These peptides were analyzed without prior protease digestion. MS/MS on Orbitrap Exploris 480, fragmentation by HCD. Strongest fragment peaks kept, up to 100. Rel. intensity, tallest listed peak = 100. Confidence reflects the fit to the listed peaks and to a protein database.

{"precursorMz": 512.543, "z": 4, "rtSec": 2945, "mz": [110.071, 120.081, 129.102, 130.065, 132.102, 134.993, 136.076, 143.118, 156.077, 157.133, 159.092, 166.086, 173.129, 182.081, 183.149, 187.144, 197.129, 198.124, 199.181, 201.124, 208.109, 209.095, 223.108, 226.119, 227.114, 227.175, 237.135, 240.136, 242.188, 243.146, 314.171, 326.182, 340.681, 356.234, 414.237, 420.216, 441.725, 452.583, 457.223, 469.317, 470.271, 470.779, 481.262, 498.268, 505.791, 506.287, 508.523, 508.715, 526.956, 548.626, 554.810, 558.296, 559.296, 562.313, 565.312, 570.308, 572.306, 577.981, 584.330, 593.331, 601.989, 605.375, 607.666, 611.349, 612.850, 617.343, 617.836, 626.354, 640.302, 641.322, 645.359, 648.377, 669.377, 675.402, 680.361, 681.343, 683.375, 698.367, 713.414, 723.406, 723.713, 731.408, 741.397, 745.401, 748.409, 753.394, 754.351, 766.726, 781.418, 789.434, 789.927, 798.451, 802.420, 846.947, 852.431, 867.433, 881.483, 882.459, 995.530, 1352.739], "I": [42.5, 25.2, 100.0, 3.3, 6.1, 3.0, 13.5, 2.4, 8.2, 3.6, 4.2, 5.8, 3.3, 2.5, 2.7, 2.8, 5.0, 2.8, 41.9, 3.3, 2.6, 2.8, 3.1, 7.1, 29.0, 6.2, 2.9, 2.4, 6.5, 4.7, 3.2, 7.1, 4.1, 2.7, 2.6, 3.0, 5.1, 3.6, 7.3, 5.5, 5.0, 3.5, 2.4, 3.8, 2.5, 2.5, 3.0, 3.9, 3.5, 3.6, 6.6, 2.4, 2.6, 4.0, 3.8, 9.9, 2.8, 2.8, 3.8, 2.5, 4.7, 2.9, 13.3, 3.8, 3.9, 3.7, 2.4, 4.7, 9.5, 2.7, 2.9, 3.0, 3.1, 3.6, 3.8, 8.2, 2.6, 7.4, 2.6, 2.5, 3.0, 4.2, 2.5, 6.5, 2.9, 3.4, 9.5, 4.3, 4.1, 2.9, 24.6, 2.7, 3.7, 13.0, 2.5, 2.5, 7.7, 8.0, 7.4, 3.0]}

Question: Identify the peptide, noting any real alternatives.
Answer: LIKNPAERADLKQLMVHA, probability 99%

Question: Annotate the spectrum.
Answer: [(110.071, "imm. H"), (199.181, "a2"), (227.114, "y2"), (227.175, "b2"), (326.182, "y3"), (457.223, "y4"), (469.317, "b4"), (470.271, "y8^2+"), (481.262, "internal LMVH"), (526.956, "y14^3+"), (554.810, "b10^2+"), (570.308, "y5"), (607.666, "y16^3+"), (611.349, "b11^2+"), (640.302, "internal PAERAD"), (645.359, "y17^3+"), (675.402, "b12^2+"), (681.343, "y6-NH3"), (698.367, "y6"), (741.397, "y13^2+"), (781.418, "y14-NH3^2+"), (789.927, "y14^2+"), (846.947, "y15^2+")]

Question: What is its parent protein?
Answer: Dual specificity mitogen-activated protein kinase kinase 1 (MAP2K1, Q02750, Homo sapiens), residues 342 to 359.

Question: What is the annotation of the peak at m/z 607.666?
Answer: What appears at m/z 607.666 is y16^3+, namely the last 16 residues (KNPAERADLKQLMVHA), charge 3+.

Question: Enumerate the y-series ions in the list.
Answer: y2, y3, y4, y5, y6, y8, y13, y14, y15, y16 and y17.